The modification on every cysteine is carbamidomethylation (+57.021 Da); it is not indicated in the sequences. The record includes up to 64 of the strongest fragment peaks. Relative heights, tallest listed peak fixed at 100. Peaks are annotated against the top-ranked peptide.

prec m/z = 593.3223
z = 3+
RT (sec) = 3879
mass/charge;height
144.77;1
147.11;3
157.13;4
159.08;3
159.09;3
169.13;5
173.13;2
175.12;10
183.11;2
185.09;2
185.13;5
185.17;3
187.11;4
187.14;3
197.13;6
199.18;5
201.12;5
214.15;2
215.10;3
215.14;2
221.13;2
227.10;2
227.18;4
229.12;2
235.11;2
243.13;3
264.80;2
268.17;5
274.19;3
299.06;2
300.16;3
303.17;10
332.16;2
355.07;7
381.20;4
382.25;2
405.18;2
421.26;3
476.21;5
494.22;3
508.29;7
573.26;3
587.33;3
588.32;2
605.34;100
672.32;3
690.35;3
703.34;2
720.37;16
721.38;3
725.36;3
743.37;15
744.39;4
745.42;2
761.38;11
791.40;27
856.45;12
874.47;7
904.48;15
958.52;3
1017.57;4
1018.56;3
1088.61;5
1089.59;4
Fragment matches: 175.12 = y1 +R, 274.19 = y2 +V, 421.26 = y3 +F, 508.29 = y4 +S, 605.34 = y5 +P, 303.17 = y5^2, 720.37 = y6 +D, 791.40 = y7 +A, 904.48 = y8 +L, 1017.57 = y9 +L, 1088.61 = y10 +A, 159.08 = b2 +TG, 494.22 = b5 +TFS, 690.35 = b7 +PV, 761.38 = b8 +A, 874.47 = b9 +L, 588.32 = y5-NH3, 703.34 = y6-NH3, 476.21 = b5-H2O, 573.26 = b6-H2O, 743.37 = b8-H2O, 856.45 = b9-H2O, 157.13 = int. AL-CO, 169.13 = int. PV-CO, 185.09 = int. SP, 185.13 = int. AL, 197.13 = int. PV, 199.18 = int. LL-CO, 227.18 = int. LL, 235.11 = int. FS, 268.17 = int. PVA, 300.16 = int. LAD, 332.16 = int. FSP
Peptide matches:
  TGTFSPVALLADPSFVR	0.99
Formula: C82H128N20O24
Mass error: +2.3 ppm
Matched intensity: 77%
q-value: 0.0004
Observed mass: 1776.945 Da
Residues the ladder does not order: T1-G2, T3-S5, P6-V7

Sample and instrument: The digest was prepared with trypsin. Recorded on Orbitrap Fusion Lumos.